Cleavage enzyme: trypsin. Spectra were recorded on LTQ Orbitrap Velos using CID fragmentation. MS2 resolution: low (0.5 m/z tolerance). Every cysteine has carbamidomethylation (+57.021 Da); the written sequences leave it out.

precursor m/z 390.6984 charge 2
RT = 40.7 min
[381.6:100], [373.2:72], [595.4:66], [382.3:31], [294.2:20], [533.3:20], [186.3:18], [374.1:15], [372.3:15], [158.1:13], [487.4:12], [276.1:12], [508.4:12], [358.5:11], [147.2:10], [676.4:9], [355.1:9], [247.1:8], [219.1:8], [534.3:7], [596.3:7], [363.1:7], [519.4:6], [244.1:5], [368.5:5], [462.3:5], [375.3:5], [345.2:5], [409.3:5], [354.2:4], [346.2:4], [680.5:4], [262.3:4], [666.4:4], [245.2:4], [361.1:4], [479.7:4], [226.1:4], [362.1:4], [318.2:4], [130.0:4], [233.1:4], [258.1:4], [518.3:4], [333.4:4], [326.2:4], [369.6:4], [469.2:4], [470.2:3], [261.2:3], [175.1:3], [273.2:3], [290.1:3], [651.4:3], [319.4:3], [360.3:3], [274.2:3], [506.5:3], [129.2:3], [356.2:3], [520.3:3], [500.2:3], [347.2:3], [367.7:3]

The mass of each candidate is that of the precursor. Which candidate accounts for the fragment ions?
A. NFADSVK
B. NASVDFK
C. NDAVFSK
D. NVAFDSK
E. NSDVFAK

Choice B, NASVDFK.

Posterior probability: 99%
Marked peaks:
m/z 129.2: y1-18
m/z 147.2: y1
m/z 158.1: a2
m/z 186.3: b2
m/z 273.2: b3
m/z 294.2: y2
m/z 354.2: b4-18
m/z 372.3: b4
m/z 381.6: p-18^2
m/z 409.3: y3
m/z 469.2: b5-18
m/z 487.4: b5
m/z 508.4: y4
m/z 595.4: y5
m/z 596.3: y5 isotope
m/z 666.4: y6